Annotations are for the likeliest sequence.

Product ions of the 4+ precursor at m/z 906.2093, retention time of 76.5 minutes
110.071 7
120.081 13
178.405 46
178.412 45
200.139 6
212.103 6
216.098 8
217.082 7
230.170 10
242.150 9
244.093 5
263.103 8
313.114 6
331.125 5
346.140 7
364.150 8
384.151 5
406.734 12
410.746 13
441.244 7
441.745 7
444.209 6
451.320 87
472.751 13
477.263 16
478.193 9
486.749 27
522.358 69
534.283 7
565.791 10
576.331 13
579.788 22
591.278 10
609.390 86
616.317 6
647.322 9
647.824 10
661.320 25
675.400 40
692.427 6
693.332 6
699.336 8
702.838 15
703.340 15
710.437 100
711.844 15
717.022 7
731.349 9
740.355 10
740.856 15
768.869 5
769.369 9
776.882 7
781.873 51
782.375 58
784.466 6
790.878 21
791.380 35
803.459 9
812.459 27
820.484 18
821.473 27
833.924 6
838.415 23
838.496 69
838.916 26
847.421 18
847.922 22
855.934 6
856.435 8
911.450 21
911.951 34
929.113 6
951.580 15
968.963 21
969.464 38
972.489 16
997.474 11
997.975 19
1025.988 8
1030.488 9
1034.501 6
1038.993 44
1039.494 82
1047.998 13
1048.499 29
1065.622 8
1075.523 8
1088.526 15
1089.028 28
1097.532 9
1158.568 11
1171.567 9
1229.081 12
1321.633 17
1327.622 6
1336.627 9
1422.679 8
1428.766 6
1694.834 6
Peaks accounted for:
ion	m/z
y(1) +K(tmtpro)	451.320
y(2) +A	522.358
y(3) +S	609.390
y(4) +T	710.437
y(5) +Q	838.496
y(6) +I	951.580
y(7) +N	1065.622
y(10) +FDT	1428.766
b(2) +(tmtpro)-GD	477.263
b(3) +V	576.331
b(4) +V	675.400
b(5) +H	812.459
b(5)²⁺	406.734
b(6) +C(cam)	972.489
b(6)²⁺	486.749
b(7) +W	1158.568
b(7)²⁺	579.788
b(8) +Y	1321.633
b(8)²⁺	661.320
b(9) +T	1422.679
b(9)²⁺	711.844
b(10)²⁺ +G	740.355
b(11)²⁺ +T	790.878
b(12)²⁺ +L	847.421
b(13)²⁺ +Q	911.450
b(14)²⁺ +D	968.963
b(15)²⁺ +G	997.474
b(16)²⁺ +T	1047.998
b(17)²⁺ +V	1097.532
y(4)-H2O	692.427
y(5)-H2O	820.484
y(5)-NH3	821.473
y(5)-H2O²⁺	410.746
b(9)-H2O²⁺	702.838
b(10)-H2O²⁺	731.349
b(11)-H2O²⁺	781.873
b(12)-H2O²⁺	838.415
b(16)-H2O²⁺	1038.993
b(16)-NH3²⁺	1039.494
b(17)-H2O²⁺	1088.526
b(17)-NH3²⁺	1089.028
b(21)-NH3²⁺	1327.622
a(5)	784.466
int. TN	216.098
int. DT	217.082
int. LQ	242.150
int. QD	244.093
int. FD	263.103
int. DTN-H2O	313.114
int. DTN	331.125
int. FDT-H2O	346.140
int. FDT	364.150
int. DTNI	444.209
int. FDTN	478.193
imm. H	110.071
imm. F	120.081
b(9)-H2O²⁺ isotope	703.340
b(10)²⁺ isotope	740.856
b(11)-H2O²⁺ isotope	782.375
b(11)²⁺ isotope	791.380
b(12)-H2O²⁺ isotope	838.916
b(12)²⁺ isotope	847.922
b(13)²⁺ isotope	911.951
b(14)²⁺ isotope	969.464
b(15)²⁺ isotope	997.975
b(16)²⁺ isotope	1048.499
Proposed peptide: (tmtpro)-GDVVHC(cam)WYTGTLQDGTVFDTNIQTSAK(tmtpro) [secure, 99%]
PTMs: a TMTpro tag on the N-terminus, carbamidomethylation on C6 and a TMTpro tag on K27; Cleavages seen: 23 of 26; From protein: Peptidyl-prolyl cis-trans isomerase FKBP3 (FKBP3, Q00688); Residues: 128-154; Organism: Homo sapiens; Neutral mass: 3620.808 Da

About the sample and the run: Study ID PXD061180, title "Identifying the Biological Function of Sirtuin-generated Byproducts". The sample material stems from Homo sapiens. Proteins were digested with trypsin. Precursors were fragmented using HCD; instrument: Orbitrap Fusion Lumos.